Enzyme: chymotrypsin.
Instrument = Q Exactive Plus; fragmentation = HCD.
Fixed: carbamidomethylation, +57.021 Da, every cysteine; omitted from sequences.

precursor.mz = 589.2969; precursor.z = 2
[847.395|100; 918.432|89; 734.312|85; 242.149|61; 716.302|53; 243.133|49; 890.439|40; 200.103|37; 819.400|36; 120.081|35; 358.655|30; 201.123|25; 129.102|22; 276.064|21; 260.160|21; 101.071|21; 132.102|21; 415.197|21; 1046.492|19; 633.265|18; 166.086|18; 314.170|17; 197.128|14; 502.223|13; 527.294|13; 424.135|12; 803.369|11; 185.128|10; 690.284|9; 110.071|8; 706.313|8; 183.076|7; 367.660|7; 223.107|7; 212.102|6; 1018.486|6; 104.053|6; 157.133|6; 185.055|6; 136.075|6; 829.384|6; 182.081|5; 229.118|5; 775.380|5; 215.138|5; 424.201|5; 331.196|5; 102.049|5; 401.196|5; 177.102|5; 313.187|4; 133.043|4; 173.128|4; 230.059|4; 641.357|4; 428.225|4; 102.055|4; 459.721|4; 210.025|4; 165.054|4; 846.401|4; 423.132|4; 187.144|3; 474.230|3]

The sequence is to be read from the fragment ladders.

Precursor m/z = 589.2969, charge = 2+, neutral mass = 1176.579 Da.

Series: y; read from: C-terminus; start: water plus a proton (19.018):
y1 132.102: +113.084 = L/I
y2 260.160: +128.058 = Q
y3 331.196: +71.036 = A
From the end of the y ladder to the whole peptide (MH+): 846.39 = an open gap

b series, N-terminal residue first, counted from a proton (1.007):
b(n) 502.223: +501.216 = an open gap
b(n) 633.265: +131.042 = M
b(n) 734.312: +101.047 = T
b(n) 847.395: +113.083 = L/I
b(n) 918.432: +71.037 = A
b(n) 1046.492: +128.060 = Q
Last b ion to MH+ minus water: 113.08 = L/I

Together the steps give [gap 501.216]MTLAQL, with each open stretch written as its mass. Leu and Ile weigh the same, so both are written L.

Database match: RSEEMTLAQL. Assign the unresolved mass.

501.216 Da is RSEE, whose residues add up to 501.218.
Whole peptide: calculated 1176.581 Da, measured 1176.579.

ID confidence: 99%
Assignments: 847.395 is b7, 918.432 is b8, 734.312 is b6, 242.149 is y2-H2O, 716.302 is b6-H2O, 243.133 is y2-NH3, 890.439 is a8, 200.103 is int. AQ, 819.400 is a7, 358.655 is b6-H2O 2+, 260.160 is y2, 101.071 is immonium Q, 132.102 is y1, 415.197 is b7-H2O 2+, 1046.492 is b9, 633.265 is b5, 314.170 is y3-NH3, 197.128 is int. TL-H2O, 502.223 is b4, 185.128 is int. LA, 706.313 is a6, 367.660 is b6 2+, 104.053 is immonium M, 157.133 is int. LA-CO, 829.384 is b7-H2O, 215.138 is int. TL, 424.201 is b7 2+, 331.196 is y3, 313.187 is y3-H2O, 102.055 is immonium E, 459.721 is b8 2+, 187.144 is int. TL-CO, 474.230 is a4